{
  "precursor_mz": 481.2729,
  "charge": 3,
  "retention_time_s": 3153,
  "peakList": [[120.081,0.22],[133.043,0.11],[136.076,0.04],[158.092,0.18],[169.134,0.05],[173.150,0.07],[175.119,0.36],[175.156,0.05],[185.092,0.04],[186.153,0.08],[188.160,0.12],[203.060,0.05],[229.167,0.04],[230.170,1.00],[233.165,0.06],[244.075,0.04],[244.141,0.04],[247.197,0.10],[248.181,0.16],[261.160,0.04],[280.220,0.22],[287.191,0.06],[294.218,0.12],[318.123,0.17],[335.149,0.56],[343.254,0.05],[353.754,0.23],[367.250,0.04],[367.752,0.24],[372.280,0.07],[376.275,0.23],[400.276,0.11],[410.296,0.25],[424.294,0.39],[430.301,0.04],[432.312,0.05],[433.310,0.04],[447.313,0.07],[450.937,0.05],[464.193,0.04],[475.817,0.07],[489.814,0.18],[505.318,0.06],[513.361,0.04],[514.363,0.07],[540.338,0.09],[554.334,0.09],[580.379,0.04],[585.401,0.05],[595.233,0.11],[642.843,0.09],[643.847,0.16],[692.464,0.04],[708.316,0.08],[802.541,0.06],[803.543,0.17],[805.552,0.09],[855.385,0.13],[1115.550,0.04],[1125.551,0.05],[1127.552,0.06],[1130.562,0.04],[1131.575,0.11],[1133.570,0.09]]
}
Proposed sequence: (+229.16)-K(+229.16)FLMEC(+57.02)R [confident, 99%]
Modified residues: a TMT 6/10/11-plex tag on the N-terminus, a TMT 6/10/11-plex tag on K1 and carbamidomethylation on C6 | Precursor mass error: -1.3 ppm | Intensity explained: 51% | Bond coverage: 6 of 6 | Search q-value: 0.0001 | Species: Mus musculus | Observed mass: 1440.797 Da | Residues whose order the peaks leave open: none
Labelled peaks: 175.12 = y1+, 335.15 = y2+, 464.19 = y3+, 595.23 = y4+, 708.32 = y5+, 855.39 = y6+, 294.22 = b1++, 367.75 = b2++, 424.29 = b3++, 489.81 = b4++, 554.33 = b5++, 158.09 = y1-NH3+, 318.12 = y2-NH3+, 120.08 = immonium F, 133.04 = immonium C(cam), 230.17 = whole tag

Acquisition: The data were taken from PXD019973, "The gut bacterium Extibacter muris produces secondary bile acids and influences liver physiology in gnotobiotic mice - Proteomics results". The sample is from Mus musculus. Experimental condition: material: liver. Proteins were cut into peptides with trypsin. Instrument = Q Exactive HF.